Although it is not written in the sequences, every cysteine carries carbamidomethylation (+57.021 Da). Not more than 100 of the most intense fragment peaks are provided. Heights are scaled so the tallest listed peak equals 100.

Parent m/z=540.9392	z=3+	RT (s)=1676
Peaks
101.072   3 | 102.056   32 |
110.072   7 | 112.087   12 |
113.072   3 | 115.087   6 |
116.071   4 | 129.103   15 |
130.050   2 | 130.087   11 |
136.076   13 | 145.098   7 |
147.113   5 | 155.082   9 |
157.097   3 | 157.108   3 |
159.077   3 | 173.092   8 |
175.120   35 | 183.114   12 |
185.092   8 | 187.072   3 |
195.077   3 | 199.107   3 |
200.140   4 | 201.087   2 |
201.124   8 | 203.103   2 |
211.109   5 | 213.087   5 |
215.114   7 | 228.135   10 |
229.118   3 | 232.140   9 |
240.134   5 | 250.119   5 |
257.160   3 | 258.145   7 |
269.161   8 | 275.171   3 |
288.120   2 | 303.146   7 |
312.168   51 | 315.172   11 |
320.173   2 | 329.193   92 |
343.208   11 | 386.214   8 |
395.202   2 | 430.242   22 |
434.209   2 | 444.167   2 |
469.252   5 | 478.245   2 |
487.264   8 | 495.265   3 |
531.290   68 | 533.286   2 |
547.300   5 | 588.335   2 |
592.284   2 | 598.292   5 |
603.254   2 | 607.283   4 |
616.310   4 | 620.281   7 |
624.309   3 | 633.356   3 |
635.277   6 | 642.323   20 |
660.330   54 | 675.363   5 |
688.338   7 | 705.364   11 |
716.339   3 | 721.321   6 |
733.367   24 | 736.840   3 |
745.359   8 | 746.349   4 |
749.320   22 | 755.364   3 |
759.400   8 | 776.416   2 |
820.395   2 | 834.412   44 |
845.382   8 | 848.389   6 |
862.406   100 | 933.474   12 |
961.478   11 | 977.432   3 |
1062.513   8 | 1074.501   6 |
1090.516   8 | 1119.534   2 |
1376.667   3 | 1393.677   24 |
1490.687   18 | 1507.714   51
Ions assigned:
102.056,imm(E)
112.087,imm(R-NH3)
136.076,imm(Y)
155.082,int PG
157.108,y1-H2O
159.077,int GE-CO
175.120,y1
185.092,int TT-H2O
187.072,int GE
199.107,int TP
200.140,a2
201.124,int EV-CO
203.103,int TT
211.109,b2-NH3
215.114,y2-NH3
228.135,b2
229.118,int EV
232.140,y2
312.168,y3-NH3
320.173,int YR
329.193,y3
430.242,y4
531.290,y5
547.300,b4
642.323,y6-H2O
660.330,y6
688.338,y12-H2O^2+
705.364,a6
716.339,b6-NH3
733.367,b6
745.359,y13-H2O^2+
759.400,y7
834.412,a7
845.382,b7-NH3
862.406,b7
933.474,a8
961.478,b8
1074.501,y10
1090.516,b9
1393.677,y12
1490.687,y13-NH3
1507.714,y13
Candidate sequences:
- INYRGEEVETTPGR (prob. 0.99)
Mods: none
Molecular formula: C68H109N21O25
Monoisotopic mass: 1619.7903 Da
Error: +3.3 ppm
Explained intensity: 73%
Bonds covered: 11 of 13
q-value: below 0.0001
Protein: DNA-directed RNA polymerase subunit beta' (rpoC, A0AA87NRH8)
Neutral mass: 1619.796 Da

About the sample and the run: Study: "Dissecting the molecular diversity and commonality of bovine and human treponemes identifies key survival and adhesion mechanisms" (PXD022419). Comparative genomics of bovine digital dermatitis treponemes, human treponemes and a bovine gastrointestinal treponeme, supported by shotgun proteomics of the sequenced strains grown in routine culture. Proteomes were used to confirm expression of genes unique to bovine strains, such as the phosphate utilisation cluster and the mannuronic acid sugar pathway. Sample details: material: cell pellet. Cleavage enzyme: trypsin. Acquisition was done on Q Exactive.